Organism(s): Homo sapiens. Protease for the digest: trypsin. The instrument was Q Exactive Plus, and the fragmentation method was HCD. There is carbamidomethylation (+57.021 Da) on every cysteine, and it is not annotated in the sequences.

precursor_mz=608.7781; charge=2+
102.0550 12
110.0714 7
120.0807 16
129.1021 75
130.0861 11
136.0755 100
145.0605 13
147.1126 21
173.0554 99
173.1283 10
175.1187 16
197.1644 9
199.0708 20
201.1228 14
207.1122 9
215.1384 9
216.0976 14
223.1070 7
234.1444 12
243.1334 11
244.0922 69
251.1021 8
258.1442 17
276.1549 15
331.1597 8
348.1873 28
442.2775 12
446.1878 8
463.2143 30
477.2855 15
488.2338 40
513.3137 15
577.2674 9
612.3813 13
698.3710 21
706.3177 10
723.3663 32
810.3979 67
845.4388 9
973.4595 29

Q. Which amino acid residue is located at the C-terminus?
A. It is lysine (K).

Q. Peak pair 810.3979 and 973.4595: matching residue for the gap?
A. Gap of 163.0616 observed, consistent with residue mass 163.0633 for tyrosine (Y).

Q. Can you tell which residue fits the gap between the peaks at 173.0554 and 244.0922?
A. That is a gap of 71.0368, so it matches alanine (A) (residue mass 71.0371).

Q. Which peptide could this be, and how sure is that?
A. DGAYSLFDNSK
Reliability: 0.99

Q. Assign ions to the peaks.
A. 120.0807: imm F, 129.1021: y1-H2O, 130.0861: y1-NH3, 136.0755: imm Y, 145.0605: a2, 147.1126: y1, 173.0554: b2, 173.1283: SL-CO internal, 201.1228: SL internal, 216.0976: a3, 223.1070: YS-CO internal, 234.1444: y2, 244.0922: b3, 251.1021: YS internal, 331.1597: y3-NH3, 348.1873: y3, 446.1878: y4-NH3, 463.2143: y4, 723.3663: y6, 810.3979: y7, 973.4595: y8